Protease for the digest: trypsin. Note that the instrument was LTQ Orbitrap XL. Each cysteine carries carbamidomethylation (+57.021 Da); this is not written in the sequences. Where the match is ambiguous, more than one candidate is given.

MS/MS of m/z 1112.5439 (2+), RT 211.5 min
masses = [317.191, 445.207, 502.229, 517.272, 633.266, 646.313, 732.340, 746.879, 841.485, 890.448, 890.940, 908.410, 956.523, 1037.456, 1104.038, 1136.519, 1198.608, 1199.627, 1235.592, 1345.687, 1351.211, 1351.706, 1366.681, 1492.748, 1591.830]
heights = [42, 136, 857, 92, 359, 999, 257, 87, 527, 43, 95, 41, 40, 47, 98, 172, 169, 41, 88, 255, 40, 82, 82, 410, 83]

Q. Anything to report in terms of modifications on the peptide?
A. Yes, it bears cyclisation to pyroglutamate on the N-terminus.

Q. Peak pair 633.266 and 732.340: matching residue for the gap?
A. Here the gap is 99.074, a match for valine (V) with its residue mass of 99.068.

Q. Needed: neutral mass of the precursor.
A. Evaluating 2 × (m/z − 1.00728) gives 2223.073 Da.

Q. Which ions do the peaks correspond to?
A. y3 +AAR at 317.19 | y5 +AE at 517.27 | y8 +PVK at 841.49 | y9 +D at 956.52 | y11 +NQ at 1198.61 | y12 +F at 1345.69 | y13 +F at 1492.75 | y13^2+ at 746.88 | y14 +V at 1591.83 | y16^2+ +GM at 890.45 | b4 at 445.21 | b5 +G at 502.23 | b6 +M at 633.27 | b7 +V at 732.34 | precursor-NH3^2+ at 1104.04

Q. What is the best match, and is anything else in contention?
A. (-17.03)-QYAVGMVFFNQDPVKAEAAR - 99%

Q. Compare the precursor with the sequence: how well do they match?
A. Using the theoretical m/z of 1112.5464, one obtains an error of -2.3 ppm.

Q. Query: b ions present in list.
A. b4, b5, b6 and b7.

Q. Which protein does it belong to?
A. Glutamate synthase [NADPH] large chain (gltB, Q88CV4), residues 84 to 103.

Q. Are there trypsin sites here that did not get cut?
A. Cleavage was missed after K15, for a total of 1.